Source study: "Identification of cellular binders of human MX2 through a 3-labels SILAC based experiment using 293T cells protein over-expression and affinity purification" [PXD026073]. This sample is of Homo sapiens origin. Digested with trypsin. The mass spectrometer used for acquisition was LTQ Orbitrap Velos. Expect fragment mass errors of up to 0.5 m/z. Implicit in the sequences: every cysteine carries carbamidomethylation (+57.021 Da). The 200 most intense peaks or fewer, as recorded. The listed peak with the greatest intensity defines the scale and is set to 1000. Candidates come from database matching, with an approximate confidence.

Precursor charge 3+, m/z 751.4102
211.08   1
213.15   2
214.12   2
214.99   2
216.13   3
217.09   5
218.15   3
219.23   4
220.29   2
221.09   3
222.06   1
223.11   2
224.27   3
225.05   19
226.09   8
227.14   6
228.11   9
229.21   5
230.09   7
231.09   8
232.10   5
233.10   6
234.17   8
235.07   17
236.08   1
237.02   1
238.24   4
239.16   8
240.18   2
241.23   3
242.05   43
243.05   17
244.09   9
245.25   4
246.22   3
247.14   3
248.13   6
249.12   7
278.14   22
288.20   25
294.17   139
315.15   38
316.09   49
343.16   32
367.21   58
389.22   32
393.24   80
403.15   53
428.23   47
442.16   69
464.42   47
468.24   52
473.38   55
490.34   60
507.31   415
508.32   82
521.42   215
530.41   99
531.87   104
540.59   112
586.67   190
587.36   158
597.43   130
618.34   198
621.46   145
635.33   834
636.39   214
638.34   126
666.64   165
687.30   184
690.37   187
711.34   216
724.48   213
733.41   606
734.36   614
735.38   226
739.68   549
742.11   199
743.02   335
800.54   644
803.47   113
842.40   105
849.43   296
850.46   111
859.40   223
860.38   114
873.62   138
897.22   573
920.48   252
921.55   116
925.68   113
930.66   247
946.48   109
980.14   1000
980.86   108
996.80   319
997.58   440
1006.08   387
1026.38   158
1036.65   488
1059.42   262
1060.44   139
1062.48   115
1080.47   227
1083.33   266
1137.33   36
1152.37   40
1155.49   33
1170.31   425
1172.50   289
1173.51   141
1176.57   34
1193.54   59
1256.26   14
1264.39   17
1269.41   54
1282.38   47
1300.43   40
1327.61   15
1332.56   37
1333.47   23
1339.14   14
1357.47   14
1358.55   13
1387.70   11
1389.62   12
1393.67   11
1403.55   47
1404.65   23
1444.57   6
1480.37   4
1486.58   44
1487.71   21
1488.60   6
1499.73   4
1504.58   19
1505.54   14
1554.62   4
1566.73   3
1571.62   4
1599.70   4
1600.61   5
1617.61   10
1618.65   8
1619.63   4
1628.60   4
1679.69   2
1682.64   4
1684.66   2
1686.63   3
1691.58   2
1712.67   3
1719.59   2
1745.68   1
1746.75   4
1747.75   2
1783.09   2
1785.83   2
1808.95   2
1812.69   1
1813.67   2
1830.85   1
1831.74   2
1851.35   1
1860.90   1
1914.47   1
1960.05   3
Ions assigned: 242.05 b2+, 294.17 y2+, 389.22 b3+, 393.24 y3+, 490.34 y4-NH3+, 507.31 y4+, 508.32 y4+ M+1, 521.42 b9-H2O++, 530.41 b9++, 531.87 y9-H2O++, 540.59 y9++, 586.67 b10++, 597.43 y10++, 618.34 y5-NH3+ or b5+, 635.33 y5+, 636.39 y5+ M+1, 666.64 b11++, 800.54 b14-H2O++, 842.40 b7-NH3+, 849.43 y7+, 850.46 y7+ M+1, 859.40 b7+, 860.38 b7+ M+1, 873.62 b15++, 920.48 y8+, 921.55 y8+ M+1, 930.66 b16++, 946.48 b8+, 980.14 b17++, 1006.08 y17++, 1036.65 b18++, 1059.42 b9+, 1060.44 b9+ M+1, 1062.48 y9-H2O+, 1080.47 y9+, 1155.49 b10-NH3+, 1172.50 b10+, 1173.51 b10+ M+1, 1176.57 y10-NH3+, 1193.54 y10+, 1332.56 b11+, 1333.47 b11+ M+1, 1403.55 b12+, 1404.65 b12+ M+1, 1486.58 b13-H2O+, 1487.71 b13-H2O+ M+1
Sequences that fit:
#1 IQFNDLQSLLCATLQNVLR(+6) (99%)
Molecular formula: C92[13C]6H164N28O30S; Calculated monoisotopic mass: 2251.2090 Da; Error: -0.1 ppm; Cleavages seen: 13 of 18; Species: Homo sapiens; Stretches of unproven order: I1-Q2, N4-Q7, T13-L14